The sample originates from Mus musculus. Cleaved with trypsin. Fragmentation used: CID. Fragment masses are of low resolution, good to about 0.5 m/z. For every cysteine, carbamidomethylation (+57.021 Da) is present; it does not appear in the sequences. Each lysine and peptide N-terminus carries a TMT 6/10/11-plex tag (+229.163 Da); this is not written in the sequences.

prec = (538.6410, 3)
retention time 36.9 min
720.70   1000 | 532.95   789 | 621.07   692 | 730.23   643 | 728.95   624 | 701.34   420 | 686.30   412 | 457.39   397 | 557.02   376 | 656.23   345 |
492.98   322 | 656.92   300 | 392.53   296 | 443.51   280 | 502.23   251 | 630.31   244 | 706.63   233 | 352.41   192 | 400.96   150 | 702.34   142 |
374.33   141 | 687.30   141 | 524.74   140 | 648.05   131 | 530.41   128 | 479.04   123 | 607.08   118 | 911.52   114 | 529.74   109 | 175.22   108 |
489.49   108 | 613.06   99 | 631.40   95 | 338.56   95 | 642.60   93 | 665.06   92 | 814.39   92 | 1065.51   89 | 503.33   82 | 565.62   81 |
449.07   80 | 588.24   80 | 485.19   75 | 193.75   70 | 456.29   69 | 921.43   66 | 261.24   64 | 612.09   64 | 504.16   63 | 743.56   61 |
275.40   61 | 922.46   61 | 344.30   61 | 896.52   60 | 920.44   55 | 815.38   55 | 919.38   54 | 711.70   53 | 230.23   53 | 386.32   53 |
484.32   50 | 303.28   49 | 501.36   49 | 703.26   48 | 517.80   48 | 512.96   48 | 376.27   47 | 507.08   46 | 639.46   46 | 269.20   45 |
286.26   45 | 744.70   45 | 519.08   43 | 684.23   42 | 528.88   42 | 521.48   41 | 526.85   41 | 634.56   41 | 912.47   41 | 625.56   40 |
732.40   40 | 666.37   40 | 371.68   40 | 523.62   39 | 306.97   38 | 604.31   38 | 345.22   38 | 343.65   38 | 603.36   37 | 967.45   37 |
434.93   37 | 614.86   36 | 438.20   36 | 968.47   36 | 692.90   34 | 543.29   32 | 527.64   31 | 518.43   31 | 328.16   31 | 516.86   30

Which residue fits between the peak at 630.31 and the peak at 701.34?
With a residue mass of 71.04, alanine (A) matches the gap of 71.03.

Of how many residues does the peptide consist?
12 residues long.

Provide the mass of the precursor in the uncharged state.
In daltons, 1612.901, from (m/z − 1.00728) × 3.

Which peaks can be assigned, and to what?
y1	175.22
y2	303.28
y3	374.33
y4	502.23
y5	630.31
y6	701.34
y7	814.39
y8	911.52
y8^2+	456.29
y10	1065.51
y11^2+	614.86
b1	386.32
b4^2+	352.41
b5^2+	400.96
b6^2+	457.39
b7^2+	492.98
b8^2+	557.02
b9^2+	621.07
b10^2+	656.23
b11^2+	720.70
b4-NH3	686.30
prec-H2O^3+	532.95
y4 iso1	503.33
y5 iso1	631.40
b4-NH3 iso1	687.30
y6 iso1	702.34
y7 iso1	815.38
y8 iso1	912.47

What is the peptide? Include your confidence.
RYPGPLAQQAQR (confident, 99%)

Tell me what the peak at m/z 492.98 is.
The peak at m/z 492.98 is assigned to b7^2+, which represents the first 7 residues (RYPGPLA), charge 2+.

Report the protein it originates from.
ELAV-like protein 2 (Elavl2, Q60899), residues 225 to 236.

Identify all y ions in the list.
y1, y2, y3, y4, y5, y6, y7, y8, y10 and y11.